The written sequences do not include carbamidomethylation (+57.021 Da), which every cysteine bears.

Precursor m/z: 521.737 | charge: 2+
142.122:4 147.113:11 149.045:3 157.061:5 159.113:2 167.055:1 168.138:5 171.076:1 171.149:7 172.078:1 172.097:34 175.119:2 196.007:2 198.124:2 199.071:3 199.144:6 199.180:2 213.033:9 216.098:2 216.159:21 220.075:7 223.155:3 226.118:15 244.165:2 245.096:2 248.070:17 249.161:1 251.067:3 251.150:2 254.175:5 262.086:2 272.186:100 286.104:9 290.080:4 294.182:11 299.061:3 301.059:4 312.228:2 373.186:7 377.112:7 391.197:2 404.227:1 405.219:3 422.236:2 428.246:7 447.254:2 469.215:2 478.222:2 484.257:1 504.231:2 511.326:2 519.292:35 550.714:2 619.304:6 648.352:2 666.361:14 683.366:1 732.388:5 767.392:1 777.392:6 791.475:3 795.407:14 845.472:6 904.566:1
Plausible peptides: {"SCEFPQFK": "near certain"}
Modifications: only the fixed ones
Intensity explained: 30%
Cleavages seen: 7 of 7
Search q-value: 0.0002
Protein: Complement factor H-related protein C (Cfhr4, Q0KHD3)
Taxon: Mus musculus
Observed mass: 1041.459 Da
Residues whose order the peaks leave open: none
Peak identities: 147.113 -> y1; 220.075 -> a2; 248.070 -> b2; 294.182 -> y2; 373.186 -> FPQ internal; 377.112 -> b3; 404.227 -> y3-H2O; 422.236 -> y3; 469.215 -> y7-H2O^2; 478.222 -> y7^2; 519.292 -> y4; 666.361 -> y5; 777.392 -> y6-H2O; 795.407 -> y6

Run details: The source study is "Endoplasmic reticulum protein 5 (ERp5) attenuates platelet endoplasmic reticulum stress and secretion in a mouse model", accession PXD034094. In terms of species, the sample is from Mus musculus. Experimental condition: genotype: wild type; material: platelet releasate; treatment: thrombin 0.5 U/ml; time: 5 min; sex: male. Proteolysis was carried out with trypsin. Instrument and fragmentation method: Q Exactive HF, HCD.